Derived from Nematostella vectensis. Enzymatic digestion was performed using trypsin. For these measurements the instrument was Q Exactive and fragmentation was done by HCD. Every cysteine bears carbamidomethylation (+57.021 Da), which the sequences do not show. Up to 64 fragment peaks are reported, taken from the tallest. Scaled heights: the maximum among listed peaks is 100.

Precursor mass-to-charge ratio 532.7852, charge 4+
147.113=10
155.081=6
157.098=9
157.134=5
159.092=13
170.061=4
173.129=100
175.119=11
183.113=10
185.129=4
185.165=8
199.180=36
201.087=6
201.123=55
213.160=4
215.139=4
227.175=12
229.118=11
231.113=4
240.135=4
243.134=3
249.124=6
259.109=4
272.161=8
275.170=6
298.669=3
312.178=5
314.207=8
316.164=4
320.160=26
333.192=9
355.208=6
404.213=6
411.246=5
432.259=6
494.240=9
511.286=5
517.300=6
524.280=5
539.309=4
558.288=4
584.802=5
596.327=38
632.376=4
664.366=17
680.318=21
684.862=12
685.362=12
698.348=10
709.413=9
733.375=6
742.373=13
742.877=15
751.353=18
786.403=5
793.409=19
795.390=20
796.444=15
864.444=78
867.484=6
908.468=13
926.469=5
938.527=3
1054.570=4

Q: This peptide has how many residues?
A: 19 residues in total.

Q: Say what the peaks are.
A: 175.119 y1+, 312.178 y2+, 411.246 y3+, 539.309 y4+, 596.327 y5+, 298.669 y5++, 709.413 y6+, 355.208 y6++, 796.444 y7+, 867.484 y8+, 938.527 y9+, 227.175 b2+, 786.403 b15-H2O++, 199.180 a2+

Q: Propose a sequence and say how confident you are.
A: LLEFDEKPFAAASIGQVHR - 0.99

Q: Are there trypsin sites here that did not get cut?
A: It has none.